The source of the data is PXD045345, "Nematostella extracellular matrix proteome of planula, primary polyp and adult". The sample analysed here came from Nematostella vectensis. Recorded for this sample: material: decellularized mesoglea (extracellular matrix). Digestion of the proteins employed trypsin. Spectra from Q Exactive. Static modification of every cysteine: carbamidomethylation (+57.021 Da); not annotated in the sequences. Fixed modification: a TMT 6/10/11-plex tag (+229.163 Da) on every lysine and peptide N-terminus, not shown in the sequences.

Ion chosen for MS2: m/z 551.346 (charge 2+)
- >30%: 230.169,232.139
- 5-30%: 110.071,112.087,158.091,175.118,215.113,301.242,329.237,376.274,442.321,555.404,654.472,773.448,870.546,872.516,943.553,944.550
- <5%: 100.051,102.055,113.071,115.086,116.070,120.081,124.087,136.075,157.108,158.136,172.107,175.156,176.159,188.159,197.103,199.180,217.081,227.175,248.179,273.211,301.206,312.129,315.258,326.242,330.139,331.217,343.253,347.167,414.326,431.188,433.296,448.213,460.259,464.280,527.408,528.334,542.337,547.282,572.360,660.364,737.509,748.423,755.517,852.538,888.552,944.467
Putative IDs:
1. VLIVTDGR 99%
Mods: only the fixed ones; Elemental formula: C46[13C]4H89N12[15N]O14; Bond coverage: 7 of 7; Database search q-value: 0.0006; Protein match: VWFA domain-containing protein (NEMVEDRAFT_v1g196236, A7RF22); Precursor neutral mass: 1100.677 Da
Assignments:
ion	m/z
imm R-NH3	112.09
y1-H2O+	157.11
y1-NH3+	158.09
y1+	175.12
int LI-CO	199.18
y2-NH3+	215.11
int TD	217.08
int LI	227.18
cleaved tag	230.17
y2+	232.14
a1+	301.24
int LIV	326.24
b1+	329.24
y3-NH3+	330.14
y3+	347.17
a2+	414.33
y4-NH3+	431.19
b2+	442.32
y4+	448.21
a3+	527.41
p-H2O++	542.34
y5+	547.28
b3+	555.40
b4+	654.47
y6+	660.36
b5-H2O+	737.51
b5+	755.52
y7+	773.45
b6-H2O+	852.54
b6+	870.55